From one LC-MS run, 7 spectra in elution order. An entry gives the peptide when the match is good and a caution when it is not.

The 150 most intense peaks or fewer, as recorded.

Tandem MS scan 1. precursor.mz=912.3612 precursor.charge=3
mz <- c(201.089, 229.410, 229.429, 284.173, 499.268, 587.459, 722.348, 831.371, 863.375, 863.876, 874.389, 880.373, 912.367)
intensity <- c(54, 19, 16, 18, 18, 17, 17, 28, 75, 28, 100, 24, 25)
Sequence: AELN[+0.9840]GHVS[+79.9663]PSNSDDNNESSSNSQHK, 55%
Explained peaks: y8+ (874.389), b2+ (201.089), precursor+++ (912.367), y4+ (499.268), y2+ (284.173), b7+ (722.348)

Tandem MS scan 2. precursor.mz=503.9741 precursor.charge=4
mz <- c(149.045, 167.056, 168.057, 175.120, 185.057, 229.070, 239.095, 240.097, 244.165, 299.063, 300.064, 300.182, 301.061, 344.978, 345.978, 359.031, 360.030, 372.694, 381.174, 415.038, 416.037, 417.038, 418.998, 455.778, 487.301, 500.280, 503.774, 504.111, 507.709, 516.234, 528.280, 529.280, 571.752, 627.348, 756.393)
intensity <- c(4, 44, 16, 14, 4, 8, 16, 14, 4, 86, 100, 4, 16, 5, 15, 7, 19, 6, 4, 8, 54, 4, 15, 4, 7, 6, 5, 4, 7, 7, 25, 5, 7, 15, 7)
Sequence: LREEVEQN[+0.9840]GDGMS[+79.9663]PSKR, 70%; alternatively LREEVEQNGDGMS[+79.9663]PSKR with an M+1 precursor, 15%
Protein: WD_REPEATS_REGION domain-containing protein (CELE_K05C4.5, Q9XUU8)
Explained peaks (first sequence): b4+ (528.280), b5+ (627.348), y1+ (175.120), y4+ (487.301), b6+ (756.393), y10-H3PO4++ (516.234), y9++ (507.709), y7-H3PO4++ (372.694), b4+ iso1 (529.280)

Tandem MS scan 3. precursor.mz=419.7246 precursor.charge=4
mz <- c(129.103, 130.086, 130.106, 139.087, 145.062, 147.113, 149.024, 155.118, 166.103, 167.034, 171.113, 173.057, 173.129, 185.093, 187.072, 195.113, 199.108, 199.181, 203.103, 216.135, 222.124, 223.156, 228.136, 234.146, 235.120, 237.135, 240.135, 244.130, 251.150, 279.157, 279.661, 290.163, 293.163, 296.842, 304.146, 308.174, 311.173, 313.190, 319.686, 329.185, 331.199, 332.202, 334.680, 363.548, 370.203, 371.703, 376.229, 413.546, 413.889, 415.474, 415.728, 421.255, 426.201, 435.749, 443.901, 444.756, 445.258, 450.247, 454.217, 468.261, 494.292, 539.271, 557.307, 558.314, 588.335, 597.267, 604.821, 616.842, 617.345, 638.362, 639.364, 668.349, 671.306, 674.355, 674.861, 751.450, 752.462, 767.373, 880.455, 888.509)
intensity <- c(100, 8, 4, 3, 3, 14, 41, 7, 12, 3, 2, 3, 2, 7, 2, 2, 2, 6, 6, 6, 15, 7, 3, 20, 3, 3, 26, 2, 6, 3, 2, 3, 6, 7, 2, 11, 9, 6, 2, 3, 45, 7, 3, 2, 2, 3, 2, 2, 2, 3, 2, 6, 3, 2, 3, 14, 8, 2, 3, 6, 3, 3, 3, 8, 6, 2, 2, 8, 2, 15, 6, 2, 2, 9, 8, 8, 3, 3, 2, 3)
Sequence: EKAN[+0.9840]GSTVHIGIHPSK, 90%
Molecular formula: C72H118N22O24
Explained intensity: 74%
Protein: Large ribosomal subunit protein uL24 (rpl-26, Q19869)
Explained peaks: y1-H2O+ (129.103), y3+ (331.199), b2-H2O+ (240.135), y2+ (234.146), y6+ (638.362), y1+ (147.113), y8++ (444.756), y3++ (166.103), HIG internal (308.174), b3-H2O+ (311.173), y13++ (674.355), y12++ (616.842), y8++ iso1 (445.258), y13++ iso1 (674.861), y7+ (751.450), y1-NH3+ (130.086), y8+++ (296.842), y3+ iso1 (332.202), PS internal (185.093), y6+ iso1 (639.364), y4+ (468.261), y7+++ (251.150), y2-H2O+ (216.135), y11++ (588.335), y3-H2O+ (313.190), HIGI internal (421.255), y1-H2O+ iso1 (130.106), b11-H2O++ (539.271), precursor-NH3++++ (415.474), y8+ (888.509), VH internal (237.135), y9++ (494.292), b4-H2O+ (426.201), b3+ (329.185), HP internal (235.120), N[+0.9840]G internal (173.057), GS internal (145.062), b9-H2O++ (454.217), AN[+0.9840] internal (187.072), y4-H2O+ (450.247), b7-H2O+ (671.306), b12++ (604.821), y8-H2O++ (435.749), IG internal (171.113), y12++ iso1 (617.345), y10+++ (363.548), precursor-NH3++++ iso1 (415.728), y6++ (319.686), y7++ (376.229)

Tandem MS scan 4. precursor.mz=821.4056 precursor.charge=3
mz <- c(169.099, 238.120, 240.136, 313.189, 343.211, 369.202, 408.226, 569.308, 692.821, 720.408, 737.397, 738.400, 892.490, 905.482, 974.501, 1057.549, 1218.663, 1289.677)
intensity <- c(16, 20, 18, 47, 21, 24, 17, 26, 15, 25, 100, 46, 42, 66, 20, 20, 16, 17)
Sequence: TAPSKPAPAAPASAATS[+79.9663]PAPAPEAPR, 85%
Molecular formula: C104H169N30O37P
Explained intensity: 88%
Protein: Microtubule-associated protein homolog maph-1.1 (maph-1.1, P91859)
Cleavage: one end was not made by the enzyme
Explained peaks: y7+ (737.397), y9+ (905.482), PSK internal (313.189), y7+ iso1 (738.400), b10+ (892.490), y5+ (569.308), y7++ (369.202), y3+ (343.211), y10-H3PO4+ (974.501), APA internal (240.136), PAPAA internal (408.226), b15+ (1289.677), b14+ (1218.663), AP internal (169.099), y14-H2O++ (692.821)

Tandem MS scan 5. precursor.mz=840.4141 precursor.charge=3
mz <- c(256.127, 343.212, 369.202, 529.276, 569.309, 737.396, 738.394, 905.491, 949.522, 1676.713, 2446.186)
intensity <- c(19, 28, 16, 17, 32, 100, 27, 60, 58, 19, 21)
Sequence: GTAPSKPAPAAPASAATS[+79.9663]PAPAPEAPR, 45%; alternatively GTAPSKPAPAAPASAAT[+79.9663]SPAPAPEAPR, 10%; alternatively GTAPSKPAPAAPAS[+79.9663]AATSPAPAPEAPR, 5%
Explained peaks (first sequence): y7+ (737.396), y9+ (905.491), b11+ (949.522), y5+ (569.309), y3+ (343.212), y7+ iso1 (738.394), y7++ (369.202)

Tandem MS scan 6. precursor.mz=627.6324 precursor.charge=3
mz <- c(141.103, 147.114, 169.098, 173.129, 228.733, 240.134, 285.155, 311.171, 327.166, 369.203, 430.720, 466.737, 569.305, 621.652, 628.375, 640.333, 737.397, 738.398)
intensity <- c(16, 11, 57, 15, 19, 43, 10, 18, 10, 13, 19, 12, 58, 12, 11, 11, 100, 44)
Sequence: APAAPASAATS[+79.9663]PAPAPEAPR, 60%; alternatively APAAPASAAT[+79.9663]SPAPAPEAPR, 20%; alternatively APAAPAS[+79.9663]AATSPAPAPEAPR, 10%
Protein: Microtubule-associated protein homolog maph-1.1 (maph-1.1, P91859)
Explained peaks (first sequence): y7+ (737.397), y5+ (569.305), b2+ (169.098), y7+ iso1 (738.398), b3+ (240.134), b4+ (311.171), a2+ (141.103), y7++ (369.203), APAS internal (327.166), y5++ (285.155)

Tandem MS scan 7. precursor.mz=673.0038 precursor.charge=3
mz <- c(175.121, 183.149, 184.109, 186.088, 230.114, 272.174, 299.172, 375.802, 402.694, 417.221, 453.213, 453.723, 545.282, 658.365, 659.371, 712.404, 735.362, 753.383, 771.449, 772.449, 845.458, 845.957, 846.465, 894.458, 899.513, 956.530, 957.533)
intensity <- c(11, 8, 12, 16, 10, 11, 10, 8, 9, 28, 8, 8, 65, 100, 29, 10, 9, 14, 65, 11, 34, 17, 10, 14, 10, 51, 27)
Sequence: AGTPSRNS[+79.9663]PLGQIIQNQR, 80%; alternatively AGTPS[+79.9663]RNSPLGQIIQNQR, 5%
Protein: Protein LSM14 homolog car-1 (car-1, Q9XW17)
Explained peaks (first sequence): y5+ (658.365), y6+ (771.449), y4+ (545.282), y8+ (956.530), y15-H3PO4++ (845.458), y5+ iso1 (659.371), y3+ (417.221), y8+ iso1 (957.533), y15-H3PO4++ iso1 (845.957), GQ internal (186.088), y15++ (894.458), y1+ (175.121), y6+ iso1 (772.449), y15-H3PO4++ iso2 (846.465), b3+ (230.114), y7+ (899.513), LGQ internal (299.172)

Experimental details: Source species: Caenorhabditis elegans. Proteolysis: trypsin. The peptide ions were fragmented by HCD; the mass spectrometer was Q Exactive HF.